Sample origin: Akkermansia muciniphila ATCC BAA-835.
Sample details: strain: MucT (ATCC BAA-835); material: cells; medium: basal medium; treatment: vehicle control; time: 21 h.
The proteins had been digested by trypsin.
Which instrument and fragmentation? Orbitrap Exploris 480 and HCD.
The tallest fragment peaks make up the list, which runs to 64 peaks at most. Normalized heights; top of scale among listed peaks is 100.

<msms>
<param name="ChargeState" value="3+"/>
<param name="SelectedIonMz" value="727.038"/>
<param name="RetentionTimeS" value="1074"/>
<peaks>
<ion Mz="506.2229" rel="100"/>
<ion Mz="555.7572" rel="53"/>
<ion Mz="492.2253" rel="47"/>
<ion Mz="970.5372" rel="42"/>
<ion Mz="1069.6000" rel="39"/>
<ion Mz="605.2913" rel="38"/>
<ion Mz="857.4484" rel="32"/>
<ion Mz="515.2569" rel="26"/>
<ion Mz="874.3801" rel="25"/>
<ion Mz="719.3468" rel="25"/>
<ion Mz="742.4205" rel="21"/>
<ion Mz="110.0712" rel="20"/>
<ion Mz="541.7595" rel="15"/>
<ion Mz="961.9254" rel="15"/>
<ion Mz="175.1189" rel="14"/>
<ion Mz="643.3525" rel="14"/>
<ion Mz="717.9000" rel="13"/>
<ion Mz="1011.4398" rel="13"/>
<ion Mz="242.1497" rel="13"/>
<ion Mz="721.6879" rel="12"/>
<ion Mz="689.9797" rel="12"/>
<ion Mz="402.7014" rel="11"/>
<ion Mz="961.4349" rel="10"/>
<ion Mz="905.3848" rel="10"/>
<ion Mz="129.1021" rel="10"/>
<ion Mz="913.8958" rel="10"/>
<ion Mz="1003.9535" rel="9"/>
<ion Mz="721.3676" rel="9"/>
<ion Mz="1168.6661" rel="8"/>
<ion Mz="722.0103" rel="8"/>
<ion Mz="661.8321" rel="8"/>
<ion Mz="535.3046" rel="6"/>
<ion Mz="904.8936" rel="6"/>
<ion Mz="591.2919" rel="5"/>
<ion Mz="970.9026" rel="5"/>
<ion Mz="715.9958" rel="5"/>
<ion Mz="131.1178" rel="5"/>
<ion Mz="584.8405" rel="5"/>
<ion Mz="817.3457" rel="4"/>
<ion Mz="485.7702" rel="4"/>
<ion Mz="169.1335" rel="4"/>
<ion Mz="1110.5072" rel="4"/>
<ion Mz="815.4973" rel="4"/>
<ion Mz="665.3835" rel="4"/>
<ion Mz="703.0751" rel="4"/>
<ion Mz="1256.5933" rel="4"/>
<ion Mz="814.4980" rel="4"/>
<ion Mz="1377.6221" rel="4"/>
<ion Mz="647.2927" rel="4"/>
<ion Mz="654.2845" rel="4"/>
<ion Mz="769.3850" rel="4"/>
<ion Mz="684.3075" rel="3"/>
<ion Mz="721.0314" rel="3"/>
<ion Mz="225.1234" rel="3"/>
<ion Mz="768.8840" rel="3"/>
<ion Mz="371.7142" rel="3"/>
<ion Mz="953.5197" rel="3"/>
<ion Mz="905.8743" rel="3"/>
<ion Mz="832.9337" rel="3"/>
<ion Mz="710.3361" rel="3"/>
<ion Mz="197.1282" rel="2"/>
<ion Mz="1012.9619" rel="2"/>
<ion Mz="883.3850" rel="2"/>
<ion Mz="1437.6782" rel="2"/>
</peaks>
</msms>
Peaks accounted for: 175.1189 [y1 +R], 515.2569 [y4 +PNE], 643.3525 [y5 +K], 742.4205 [y6 +V], 371.7142 [y6 2+], 857.4484 [y7 +D], 970.5372 [y8 +I], 485.7702 [y8 2+], 1069.6000 [y9 +V], 535.3046 [y9 2+], 1168.6661 [y10 +V], 584.8405 [y10 2+], 874.3801 [b9], 1011.4398 [b10 +H], 506.2229 [b10 2+], 1110.5072 [b11 +V], 555.7572 [b11 2+], 605.2913 [b12 2+ +V], 661.8321 [b13 2+ +I], 1437.6782 [b14 +D], 719.3468 [b14 2+], 768.8840 [b15 2+ +V], 832.9337 [b16 2+ +K], 710.3361 [b14-H2O 2+], 721.0314 [precursor-H2O 3+], 721.3676 [precursor-NH3 3+], 110.0712 [H immonium], 769.3850 [b15 2+ iso1]
Shortlist:
#1 (-17.03)-QSGGRGQYGHVVIDVKPNER | 99%
PTMs: cyclisation to pyroglutamate on the N-terminus
Calculated mass: 2178.0930 Da
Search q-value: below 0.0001
Species: Akkermansia muciniphila